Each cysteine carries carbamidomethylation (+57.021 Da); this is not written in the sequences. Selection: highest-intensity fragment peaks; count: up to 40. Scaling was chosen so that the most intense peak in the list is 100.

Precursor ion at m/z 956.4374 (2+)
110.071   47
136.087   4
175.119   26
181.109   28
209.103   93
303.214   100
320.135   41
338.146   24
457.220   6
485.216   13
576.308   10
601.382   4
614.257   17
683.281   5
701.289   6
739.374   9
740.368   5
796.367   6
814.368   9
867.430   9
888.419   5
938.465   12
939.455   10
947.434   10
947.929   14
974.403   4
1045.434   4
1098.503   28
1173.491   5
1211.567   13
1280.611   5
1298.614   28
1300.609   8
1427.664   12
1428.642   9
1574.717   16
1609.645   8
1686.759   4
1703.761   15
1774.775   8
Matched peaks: 175.119 [y1 +R], 303.214 [y2 +K], 576.308 [y5 +SAD], 739.374 [y6 +Y], 867.430 [y7 +Q], 938.465 [y8 +A], 1098.503 [y9 +C], 1211.567 [y10 +L], 1298.614 [y11 +S], 1427.664 [y12 +E], 1574.717 [y13 +F], 1703.761 [y14 +E], 1774.775 [y15 +A], 209.103 [b2 +HA], 338.146 [b3 +E], 485.216 [b4 +F], 614.257 [b5 +E], 701.289 [b6 +S], 814.368 [b7 +L], 974.403 [b8 +C], 1045.434 [b9 +A], 1173.491 [b10 +Q], 1609.645 [b14], 1280.611 [y11-18], 1686.759 [y14-17], 320.135 [b3-18], 683.281 [b6-18], 796.367 [b7-18], 181.109 [a2], 457.220 [a4], 947.434 [parent-18^2+], 947.929 [parent-17^2+], 110.071 [immonium H]
First choice: HAEFESLCAQYSADKR
Probability correct: 0.99
Modifications: only the fixed ones
Molecular formula: C81H122N24O28S
Mass error: +1.1 ppm
Share of listed intensity explained: 93%
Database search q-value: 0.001
Source protein: Lipopolysaccharide-responsive and beige-like anchor protein (Lrba, Q9ESE1)
Residues the ladder does not order: S12-D14

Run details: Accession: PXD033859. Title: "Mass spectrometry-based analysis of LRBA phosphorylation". Sample source (organism): Mus musculus. Conditions of this sample: strain: HEK293T; extract: trypsin digest. Digest: trypsin. MS instrument: Orbitrap Fusion Lumos.